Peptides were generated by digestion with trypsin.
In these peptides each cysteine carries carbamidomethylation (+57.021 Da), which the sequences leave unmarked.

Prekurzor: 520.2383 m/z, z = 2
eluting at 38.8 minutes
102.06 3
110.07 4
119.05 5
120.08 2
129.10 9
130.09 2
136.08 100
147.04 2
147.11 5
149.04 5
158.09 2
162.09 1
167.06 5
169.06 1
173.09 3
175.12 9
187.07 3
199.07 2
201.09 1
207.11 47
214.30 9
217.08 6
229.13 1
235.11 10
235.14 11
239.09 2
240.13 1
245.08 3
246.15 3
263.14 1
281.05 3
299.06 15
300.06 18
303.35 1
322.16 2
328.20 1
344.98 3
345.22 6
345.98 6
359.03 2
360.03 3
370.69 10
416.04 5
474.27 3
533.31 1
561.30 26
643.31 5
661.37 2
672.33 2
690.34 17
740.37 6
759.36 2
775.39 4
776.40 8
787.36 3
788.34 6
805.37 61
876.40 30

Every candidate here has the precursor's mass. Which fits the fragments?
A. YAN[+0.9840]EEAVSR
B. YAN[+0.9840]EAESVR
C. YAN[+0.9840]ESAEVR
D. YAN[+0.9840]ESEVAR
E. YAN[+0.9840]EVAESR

D

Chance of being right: 0.99
What each peak is:
- 102.06: imm(E)
- 136.08: imm(Y)
- 158.09: y1-NH3+
- 175.12: y1+
- 187.07: internal-AN[+0.9840]
- 199.07: internal-ES-H2O
- 207.11: a2+
- 217.08: internal-ES
- 229.13: y2-NH3+
- 235.11: b2+
- 245.08: internal-N[+0.9840]E
- 246.15: y2+
- 328.20: y3-NH3+
- 345.22: y3+
- 474.27: y4+
- 561.30: y5+
- 672.33: y6-H2O+
- 690.34: y6+
- 787.36: y7-H2O+
- 788.34: y7-NH3+
- 805.37: y7+
- 876.40: y8+